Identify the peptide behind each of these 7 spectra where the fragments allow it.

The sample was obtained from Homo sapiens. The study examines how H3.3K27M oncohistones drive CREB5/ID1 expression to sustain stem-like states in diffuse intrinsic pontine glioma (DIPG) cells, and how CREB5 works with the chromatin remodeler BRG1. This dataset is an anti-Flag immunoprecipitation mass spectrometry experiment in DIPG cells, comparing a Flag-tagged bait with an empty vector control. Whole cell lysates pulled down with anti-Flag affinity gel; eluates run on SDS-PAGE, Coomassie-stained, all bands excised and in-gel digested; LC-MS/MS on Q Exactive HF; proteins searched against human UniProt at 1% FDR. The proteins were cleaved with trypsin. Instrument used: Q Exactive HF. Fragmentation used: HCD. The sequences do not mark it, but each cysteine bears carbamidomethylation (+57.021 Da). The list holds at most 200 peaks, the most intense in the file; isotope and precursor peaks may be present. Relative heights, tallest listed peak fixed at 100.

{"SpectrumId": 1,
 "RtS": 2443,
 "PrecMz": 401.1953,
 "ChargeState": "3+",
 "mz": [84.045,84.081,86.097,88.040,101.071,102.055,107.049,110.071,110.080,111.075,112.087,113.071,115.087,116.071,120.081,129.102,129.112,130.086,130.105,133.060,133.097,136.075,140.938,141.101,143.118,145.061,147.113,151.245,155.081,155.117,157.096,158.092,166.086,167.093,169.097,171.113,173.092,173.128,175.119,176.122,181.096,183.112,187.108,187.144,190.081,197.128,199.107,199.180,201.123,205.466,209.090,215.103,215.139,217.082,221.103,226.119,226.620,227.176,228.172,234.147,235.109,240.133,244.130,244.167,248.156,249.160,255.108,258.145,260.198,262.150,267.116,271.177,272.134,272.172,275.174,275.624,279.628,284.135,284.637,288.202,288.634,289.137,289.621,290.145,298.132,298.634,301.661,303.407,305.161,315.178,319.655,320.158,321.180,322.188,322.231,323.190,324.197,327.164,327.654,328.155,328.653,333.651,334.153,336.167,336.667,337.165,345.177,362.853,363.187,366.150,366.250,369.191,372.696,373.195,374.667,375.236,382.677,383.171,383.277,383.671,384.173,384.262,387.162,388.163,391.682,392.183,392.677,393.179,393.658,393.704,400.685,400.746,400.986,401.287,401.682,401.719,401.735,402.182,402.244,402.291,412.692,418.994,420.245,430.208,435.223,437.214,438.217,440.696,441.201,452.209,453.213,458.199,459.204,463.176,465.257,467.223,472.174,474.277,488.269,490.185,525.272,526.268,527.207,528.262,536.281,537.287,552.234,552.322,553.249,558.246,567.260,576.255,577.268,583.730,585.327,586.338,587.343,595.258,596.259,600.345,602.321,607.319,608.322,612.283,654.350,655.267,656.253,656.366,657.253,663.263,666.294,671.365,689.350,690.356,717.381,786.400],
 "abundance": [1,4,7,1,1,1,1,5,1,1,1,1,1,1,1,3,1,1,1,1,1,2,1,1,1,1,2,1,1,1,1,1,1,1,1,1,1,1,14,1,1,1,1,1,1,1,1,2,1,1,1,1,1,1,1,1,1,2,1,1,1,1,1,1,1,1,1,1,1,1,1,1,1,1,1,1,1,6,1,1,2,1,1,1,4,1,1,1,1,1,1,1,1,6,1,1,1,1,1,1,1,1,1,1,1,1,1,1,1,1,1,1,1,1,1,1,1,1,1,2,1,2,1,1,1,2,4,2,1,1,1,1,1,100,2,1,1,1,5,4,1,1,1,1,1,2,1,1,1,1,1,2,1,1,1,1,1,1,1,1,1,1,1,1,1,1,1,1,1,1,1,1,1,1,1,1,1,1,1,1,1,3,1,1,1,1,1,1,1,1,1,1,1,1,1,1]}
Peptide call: DRDAHAVDFR
Probability: 99%
Labelled peaks: 88.040: a1, 110.071: imm H, 111.075: imm H isotope, 112.087: imm R-17, 120.081: imm F, 129.112: imm R, 158.092: y1-17, 175.119: y1, 176.122: y1 isotope, 255.108: b2-17, 272.134: b2, 289.621: b5-17^2, 298.132: b5^2, 298.634: b5^2 isotope, 305.161: y2-17, 322.188: y2, 323.190: y2 isotope, 333.651: b6^2, 334.153: b6^2 isotope, 362.853: y9^3, 363.187: y9^3 isotope, 372.696: y6^2, 373.195: y6^2 isotope, 387.162: b3, 388.163: b3 isotope, 437.214: y3, 438.217: y3 isotope, 440.696: b8^2, 441.201: b8^2 isotope, 458.199: b4, 459.204: b4 isotope, 536.281: y4, 537.287: y4 isotope, 567.260: a5, 595.258: b5, 596.259: b5 isotope, 607.319: y5, 608.322: y5 isotope, 666.294: b6

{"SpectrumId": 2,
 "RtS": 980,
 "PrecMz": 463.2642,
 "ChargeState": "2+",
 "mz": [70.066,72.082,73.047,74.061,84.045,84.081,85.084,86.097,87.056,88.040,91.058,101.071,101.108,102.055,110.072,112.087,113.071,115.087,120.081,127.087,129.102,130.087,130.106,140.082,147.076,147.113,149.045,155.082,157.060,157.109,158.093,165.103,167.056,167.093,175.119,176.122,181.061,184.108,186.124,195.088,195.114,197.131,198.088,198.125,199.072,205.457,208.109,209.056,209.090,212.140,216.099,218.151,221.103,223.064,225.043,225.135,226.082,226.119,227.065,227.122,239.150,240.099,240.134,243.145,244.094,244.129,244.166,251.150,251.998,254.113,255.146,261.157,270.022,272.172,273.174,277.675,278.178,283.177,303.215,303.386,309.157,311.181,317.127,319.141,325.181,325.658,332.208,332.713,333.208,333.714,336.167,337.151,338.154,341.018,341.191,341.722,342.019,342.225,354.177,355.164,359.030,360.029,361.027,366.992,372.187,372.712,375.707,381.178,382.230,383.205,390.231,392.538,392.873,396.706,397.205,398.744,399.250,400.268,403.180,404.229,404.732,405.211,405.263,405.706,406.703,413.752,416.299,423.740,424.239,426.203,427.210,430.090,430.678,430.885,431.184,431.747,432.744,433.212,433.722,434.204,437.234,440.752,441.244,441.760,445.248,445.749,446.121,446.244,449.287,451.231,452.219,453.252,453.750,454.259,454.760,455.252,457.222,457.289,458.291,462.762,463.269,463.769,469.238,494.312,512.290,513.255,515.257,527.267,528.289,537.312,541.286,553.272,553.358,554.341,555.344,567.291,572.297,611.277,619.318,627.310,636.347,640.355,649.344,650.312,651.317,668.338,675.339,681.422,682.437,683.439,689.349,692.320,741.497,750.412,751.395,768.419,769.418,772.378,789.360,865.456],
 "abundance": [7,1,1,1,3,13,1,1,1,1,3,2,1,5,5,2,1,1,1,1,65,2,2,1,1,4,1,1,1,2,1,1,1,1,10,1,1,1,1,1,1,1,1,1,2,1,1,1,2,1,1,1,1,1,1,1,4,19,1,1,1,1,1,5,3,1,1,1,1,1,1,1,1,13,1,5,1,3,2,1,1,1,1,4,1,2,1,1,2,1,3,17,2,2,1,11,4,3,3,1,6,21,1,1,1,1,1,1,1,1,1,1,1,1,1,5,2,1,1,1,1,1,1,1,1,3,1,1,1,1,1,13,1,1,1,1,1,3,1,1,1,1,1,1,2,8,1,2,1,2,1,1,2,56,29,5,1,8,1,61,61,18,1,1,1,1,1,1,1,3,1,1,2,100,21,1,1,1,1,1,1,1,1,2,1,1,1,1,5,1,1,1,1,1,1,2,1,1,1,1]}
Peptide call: ENKPGKPR
Probability: 99%
Labelled peaks: 70.066: imm P, 84.045: imm E-18, 84.081: imm K-17, 85.084: imm K-17 isotope, 87.056: imm N, 101.108: imm K, 102.055: a1, 112.087: imm R-17, 127.087: internal-PG-28, 155.082: internal-PG, 157.109: y1-18, 158.093: y1-17, 175.119: y1, 176.122: y1 isotope, 186.124: internal-GK, 216.099: a2, 226.082: b2-18, 226.119: b4-18^2, 227.065: b2-17, 243.145: internal-NK, 244.094: b2, 255.146: y2-17, 272.172: y2, 273.174: y2 isotope, 277.675: y5^2, 278.178: y5^2 isotope, 283.177: internal-KPG, 333.208: y6-17^2, 341.722: y6^2, 342.225: y6^2 isotope, 354.177: b3-18, 355.164: b3-17, 372.187: b3, 390.231: y7-17^2, 398.744: y7^2, 399.250: y7^2 isotope, 400.268: y3, 441.244: a4, 451.231: b4-18, 452.219: b4-17, 454.259: precursor-18^2, 454.760: precursor-18^2 isotope, 457.289: y4, 458.291: y4 isotope, 463.269: precursor^2, 463.769: precursor^2 isotope, 469.238: b4, 537.312: y5-17, 554.341: y5, 555.344: y5 isotope, 636.347: b6-18, 682.437: y6, 683.439: y6 isotope

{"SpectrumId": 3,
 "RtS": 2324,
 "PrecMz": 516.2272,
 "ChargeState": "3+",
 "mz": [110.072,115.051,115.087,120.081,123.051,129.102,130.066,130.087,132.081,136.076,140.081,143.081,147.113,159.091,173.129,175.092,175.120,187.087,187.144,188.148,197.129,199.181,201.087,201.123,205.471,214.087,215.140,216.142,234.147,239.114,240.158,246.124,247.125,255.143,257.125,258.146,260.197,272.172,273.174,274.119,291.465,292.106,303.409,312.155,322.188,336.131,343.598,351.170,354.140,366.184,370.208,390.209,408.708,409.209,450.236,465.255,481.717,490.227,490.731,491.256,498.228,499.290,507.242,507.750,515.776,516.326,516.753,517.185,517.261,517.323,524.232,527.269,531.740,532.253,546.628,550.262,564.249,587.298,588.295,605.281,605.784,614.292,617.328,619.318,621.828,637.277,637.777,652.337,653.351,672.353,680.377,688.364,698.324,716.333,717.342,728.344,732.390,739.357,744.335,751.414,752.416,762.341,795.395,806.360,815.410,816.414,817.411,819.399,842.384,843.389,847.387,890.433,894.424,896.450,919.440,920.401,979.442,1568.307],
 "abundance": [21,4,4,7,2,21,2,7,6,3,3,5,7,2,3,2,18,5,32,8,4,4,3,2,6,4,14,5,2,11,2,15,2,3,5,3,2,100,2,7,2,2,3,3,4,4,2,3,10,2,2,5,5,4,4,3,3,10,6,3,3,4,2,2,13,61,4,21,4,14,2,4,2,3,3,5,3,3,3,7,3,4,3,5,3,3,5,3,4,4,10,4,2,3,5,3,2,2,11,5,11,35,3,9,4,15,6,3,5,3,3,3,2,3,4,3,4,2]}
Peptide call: SWFM[+15.9949]HNNSHTNR
Probability: 99%
Labelled peaks: 110.072: imm H, 120.081: imm F, 159.091: imm W, 175.120: y1, 246.124: a2, 247.125: a2 isotope, 274.119: b2, 390.209: y3, 481.717: y8-17^2, 490.227: y8^2, 490.731: y8^2 isotope, 527.269: y4, 605.281: y10-64^2, 605.784: y10-64^2 isotope, 614.292: y5, 637.277: y10^2, 728.344: y6, 842.384: y7, 843.389: y7 isotope, 979.442: y8

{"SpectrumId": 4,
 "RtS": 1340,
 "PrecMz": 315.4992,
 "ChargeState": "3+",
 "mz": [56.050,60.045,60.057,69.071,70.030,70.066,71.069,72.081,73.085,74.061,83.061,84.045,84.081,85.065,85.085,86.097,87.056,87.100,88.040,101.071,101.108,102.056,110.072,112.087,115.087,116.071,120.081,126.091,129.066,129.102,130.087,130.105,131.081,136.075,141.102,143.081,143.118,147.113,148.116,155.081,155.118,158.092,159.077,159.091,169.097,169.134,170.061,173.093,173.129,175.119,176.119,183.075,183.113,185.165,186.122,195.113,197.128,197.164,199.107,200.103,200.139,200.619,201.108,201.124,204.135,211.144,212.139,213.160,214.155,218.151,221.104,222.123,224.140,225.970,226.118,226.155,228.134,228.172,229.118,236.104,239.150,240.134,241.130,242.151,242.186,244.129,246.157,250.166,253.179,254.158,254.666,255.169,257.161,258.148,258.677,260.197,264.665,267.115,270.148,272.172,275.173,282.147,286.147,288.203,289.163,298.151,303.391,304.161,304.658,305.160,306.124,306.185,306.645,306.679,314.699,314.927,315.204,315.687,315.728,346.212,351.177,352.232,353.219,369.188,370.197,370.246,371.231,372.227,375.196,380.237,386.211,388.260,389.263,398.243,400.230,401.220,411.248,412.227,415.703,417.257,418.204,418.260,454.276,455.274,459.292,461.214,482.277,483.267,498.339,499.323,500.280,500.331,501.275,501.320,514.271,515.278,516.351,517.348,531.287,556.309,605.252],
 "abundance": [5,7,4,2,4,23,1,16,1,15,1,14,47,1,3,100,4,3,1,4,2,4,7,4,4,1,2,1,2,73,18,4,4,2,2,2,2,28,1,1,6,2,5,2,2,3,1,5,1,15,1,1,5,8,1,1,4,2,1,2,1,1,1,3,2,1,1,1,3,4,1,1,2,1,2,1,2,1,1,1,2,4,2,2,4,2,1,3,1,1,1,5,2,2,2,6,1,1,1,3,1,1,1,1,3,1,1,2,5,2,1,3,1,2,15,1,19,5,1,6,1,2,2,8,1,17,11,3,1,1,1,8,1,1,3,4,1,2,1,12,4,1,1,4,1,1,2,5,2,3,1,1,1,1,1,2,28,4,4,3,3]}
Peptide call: not identified

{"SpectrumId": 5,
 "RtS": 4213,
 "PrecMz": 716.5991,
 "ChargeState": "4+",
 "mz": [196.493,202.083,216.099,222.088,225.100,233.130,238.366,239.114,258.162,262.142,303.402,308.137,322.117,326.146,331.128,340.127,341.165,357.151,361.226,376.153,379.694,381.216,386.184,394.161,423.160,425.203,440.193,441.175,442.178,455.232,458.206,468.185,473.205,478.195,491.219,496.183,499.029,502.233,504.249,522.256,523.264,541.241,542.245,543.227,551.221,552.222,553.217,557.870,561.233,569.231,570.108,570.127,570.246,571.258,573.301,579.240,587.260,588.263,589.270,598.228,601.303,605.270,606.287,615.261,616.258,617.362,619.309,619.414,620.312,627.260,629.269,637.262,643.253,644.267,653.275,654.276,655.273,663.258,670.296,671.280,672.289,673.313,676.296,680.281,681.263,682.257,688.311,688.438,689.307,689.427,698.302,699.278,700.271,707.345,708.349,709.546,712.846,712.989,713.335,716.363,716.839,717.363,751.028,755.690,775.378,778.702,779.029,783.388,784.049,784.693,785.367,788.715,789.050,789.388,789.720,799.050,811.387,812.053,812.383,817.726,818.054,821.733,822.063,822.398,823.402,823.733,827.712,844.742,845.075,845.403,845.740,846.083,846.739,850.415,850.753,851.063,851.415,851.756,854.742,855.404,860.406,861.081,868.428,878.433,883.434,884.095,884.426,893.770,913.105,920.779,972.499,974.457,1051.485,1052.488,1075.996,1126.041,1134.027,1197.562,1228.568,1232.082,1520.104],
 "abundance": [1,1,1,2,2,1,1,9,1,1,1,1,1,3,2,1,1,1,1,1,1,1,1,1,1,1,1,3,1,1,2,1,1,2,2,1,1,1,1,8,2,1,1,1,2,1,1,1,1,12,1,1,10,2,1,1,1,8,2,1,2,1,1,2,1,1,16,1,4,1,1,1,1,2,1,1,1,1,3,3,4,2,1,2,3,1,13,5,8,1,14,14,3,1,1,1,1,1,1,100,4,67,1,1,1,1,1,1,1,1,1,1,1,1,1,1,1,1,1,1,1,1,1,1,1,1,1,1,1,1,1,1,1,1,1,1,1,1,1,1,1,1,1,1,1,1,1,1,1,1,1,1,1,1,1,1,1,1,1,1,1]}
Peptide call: no confident match

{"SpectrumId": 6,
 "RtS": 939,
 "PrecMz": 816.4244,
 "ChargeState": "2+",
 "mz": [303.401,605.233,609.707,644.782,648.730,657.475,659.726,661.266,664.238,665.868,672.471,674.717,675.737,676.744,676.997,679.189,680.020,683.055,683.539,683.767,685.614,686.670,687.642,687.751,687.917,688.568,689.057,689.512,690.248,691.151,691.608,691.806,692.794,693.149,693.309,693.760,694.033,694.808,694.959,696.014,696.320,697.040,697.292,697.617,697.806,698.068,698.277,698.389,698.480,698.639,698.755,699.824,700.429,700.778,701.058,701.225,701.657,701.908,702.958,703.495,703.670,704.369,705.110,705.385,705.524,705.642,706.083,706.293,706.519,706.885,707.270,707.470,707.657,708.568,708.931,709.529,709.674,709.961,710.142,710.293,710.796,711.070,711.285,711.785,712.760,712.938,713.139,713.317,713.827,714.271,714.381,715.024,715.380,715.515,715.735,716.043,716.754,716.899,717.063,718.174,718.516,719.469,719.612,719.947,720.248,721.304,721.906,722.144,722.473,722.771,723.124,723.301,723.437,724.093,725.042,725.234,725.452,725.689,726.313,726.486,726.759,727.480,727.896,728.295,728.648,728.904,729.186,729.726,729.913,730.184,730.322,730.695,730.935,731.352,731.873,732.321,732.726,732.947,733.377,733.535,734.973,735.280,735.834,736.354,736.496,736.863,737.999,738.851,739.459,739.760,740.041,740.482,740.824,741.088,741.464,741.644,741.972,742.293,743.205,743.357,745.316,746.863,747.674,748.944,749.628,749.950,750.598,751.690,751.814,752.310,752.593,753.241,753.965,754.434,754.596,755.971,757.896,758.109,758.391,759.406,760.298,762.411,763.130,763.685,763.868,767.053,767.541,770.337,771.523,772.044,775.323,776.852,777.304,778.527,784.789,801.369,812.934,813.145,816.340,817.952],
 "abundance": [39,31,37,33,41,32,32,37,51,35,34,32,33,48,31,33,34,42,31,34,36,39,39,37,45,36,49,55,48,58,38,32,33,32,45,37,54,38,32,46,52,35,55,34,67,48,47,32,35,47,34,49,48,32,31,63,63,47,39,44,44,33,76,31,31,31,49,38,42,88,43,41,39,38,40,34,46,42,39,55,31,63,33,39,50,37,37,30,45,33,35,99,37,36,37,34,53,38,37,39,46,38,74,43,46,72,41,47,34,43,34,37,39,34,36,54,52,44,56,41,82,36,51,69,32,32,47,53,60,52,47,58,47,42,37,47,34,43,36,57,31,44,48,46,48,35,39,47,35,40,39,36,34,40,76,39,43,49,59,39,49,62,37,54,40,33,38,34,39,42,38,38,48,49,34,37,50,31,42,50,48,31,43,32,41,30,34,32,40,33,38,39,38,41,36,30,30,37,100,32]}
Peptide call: IENRTERSDVLDGK
Probability: 60%
Not ruled out: another sequence or form, probability 40%
Labelled peaks: 733.377: y7, 743.357: b6

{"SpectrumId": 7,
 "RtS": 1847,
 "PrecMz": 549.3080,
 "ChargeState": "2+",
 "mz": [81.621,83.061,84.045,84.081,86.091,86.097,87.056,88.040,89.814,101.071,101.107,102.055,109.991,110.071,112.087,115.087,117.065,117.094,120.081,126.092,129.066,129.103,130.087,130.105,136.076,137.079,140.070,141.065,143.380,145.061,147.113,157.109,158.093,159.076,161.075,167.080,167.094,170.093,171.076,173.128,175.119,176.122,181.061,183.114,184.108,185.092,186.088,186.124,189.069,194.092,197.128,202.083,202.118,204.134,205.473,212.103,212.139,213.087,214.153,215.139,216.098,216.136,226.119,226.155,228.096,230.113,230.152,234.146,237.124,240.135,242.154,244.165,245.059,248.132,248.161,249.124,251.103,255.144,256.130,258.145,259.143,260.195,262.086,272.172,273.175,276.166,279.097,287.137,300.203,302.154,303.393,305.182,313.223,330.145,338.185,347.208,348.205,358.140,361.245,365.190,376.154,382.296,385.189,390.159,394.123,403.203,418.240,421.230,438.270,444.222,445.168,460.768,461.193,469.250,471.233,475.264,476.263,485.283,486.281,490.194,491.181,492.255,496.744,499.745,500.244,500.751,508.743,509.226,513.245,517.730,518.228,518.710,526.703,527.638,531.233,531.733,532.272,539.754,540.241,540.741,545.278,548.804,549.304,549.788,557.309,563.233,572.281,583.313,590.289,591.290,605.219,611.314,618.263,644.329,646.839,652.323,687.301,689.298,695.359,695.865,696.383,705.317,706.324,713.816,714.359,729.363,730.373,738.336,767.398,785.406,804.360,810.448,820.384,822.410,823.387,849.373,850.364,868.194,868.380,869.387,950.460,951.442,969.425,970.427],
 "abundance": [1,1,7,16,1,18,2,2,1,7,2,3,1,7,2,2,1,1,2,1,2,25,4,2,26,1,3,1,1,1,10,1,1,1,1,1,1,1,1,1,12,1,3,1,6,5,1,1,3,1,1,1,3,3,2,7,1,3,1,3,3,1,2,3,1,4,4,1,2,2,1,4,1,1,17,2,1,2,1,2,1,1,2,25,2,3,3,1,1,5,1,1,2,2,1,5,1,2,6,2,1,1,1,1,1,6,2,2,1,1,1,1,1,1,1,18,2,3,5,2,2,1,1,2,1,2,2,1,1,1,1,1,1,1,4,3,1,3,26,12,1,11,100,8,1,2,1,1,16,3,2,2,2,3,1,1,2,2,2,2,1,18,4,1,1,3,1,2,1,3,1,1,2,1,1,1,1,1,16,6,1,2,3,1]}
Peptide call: none found